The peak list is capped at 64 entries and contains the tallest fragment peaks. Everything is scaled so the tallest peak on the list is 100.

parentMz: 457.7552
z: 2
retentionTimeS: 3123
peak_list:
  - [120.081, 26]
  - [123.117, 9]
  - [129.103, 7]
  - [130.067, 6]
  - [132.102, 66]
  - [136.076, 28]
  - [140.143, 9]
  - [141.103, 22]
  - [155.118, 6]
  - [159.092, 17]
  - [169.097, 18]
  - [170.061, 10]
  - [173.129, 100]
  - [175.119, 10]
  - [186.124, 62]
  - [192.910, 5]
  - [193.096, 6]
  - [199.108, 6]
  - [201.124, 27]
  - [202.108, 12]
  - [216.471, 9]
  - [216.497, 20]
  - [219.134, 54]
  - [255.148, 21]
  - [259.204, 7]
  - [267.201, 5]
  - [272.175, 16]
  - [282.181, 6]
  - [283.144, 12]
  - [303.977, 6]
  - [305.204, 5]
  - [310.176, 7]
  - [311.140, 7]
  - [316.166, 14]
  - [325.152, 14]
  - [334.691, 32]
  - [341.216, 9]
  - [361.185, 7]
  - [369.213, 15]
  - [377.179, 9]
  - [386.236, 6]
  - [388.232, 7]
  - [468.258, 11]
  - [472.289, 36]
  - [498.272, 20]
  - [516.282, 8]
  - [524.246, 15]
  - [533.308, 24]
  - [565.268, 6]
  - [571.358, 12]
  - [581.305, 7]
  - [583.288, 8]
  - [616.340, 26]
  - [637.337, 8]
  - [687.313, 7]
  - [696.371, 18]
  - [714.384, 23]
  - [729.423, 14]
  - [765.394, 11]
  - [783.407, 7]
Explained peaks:
132.102 → y1
219.134 → y2
714.384 → y5
201.124 → b2
386.236 → b3
533.308 → b4
696.371 → b5
783.407 → b6
369.213 → b3-NH3
516.282 → b4-NH3
765.394 → b6-H2O
173.129 → a2
283.144 → internal-FY-CO
311.140 → internal-FY
583.288 → internal-K[+57.0215]FYS
120.081 → Imm-F
136.076 → Imm-Y
Rank 1: SLK[+57.0215]FYSL
Confidence: 80%
Also possible: [+57.0215]-SLKFYSL (prob. 10%)
From protein: Pre-mRNA-processing factor 19 (PRPF19, Q9UMS4); Location: 498-504; Protein's organism: Homo sapiens; Observed mass: 913.496 Da

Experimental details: Sample species: Homo sapiens. Enzyme used for proteolysis: trypsin. Spectra were acquired by HCD fragmentation; the instrument was Q Exactive.